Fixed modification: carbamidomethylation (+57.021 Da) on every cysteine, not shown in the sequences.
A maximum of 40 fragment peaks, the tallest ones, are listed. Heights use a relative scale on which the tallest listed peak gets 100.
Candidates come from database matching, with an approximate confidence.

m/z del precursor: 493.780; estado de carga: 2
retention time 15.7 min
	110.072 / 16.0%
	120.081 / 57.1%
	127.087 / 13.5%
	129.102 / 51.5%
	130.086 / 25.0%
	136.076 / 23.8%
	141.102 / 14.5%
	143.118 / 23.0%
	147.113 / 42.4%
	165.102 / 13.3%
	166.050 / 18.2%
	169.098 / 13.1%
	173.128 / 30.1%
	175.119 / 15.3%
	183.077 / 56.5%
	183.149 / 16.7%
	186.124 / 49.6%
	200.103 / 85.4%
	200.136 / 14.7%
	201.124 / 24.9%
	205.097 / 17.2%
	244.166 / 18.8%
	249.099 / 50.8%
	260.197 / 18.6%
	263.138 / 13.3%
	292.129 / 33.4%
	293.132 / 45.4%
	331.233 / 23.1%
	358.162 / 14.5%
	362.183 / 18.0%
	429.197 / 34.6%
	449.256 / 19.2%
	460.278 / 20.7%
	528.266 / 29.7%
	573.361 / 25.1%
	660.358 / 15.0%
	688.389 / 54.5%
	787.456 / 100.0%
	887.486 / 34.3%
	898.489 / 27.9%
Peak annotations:
  129.102 a2
  130.086 y1-NH3
  147.113 y1
  186.124 a3
  201.124 y2-NH3
  660.358 y6
  887.486 y9
Possible sequences:
- VGGIEDVVAK: 75%
- none of these: 25%

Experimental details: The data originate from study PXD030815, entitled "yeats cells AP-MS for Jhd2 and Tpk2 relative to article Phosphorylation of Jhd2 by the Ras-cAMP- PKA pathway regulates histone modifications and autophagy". The sample is from Saccharomyces cerevisiae. Sample conditions: material: affinity-purified protein complexes from cell lysate; medium: YPD rich medium; time: grown to OD600 1.0; extract: anti-FLAG or IgG bead affinity purification, on-bead trypsin digest. Cleaved with trypsin. The spectra come from Q Exactive HF, and fragmentation was by HCD.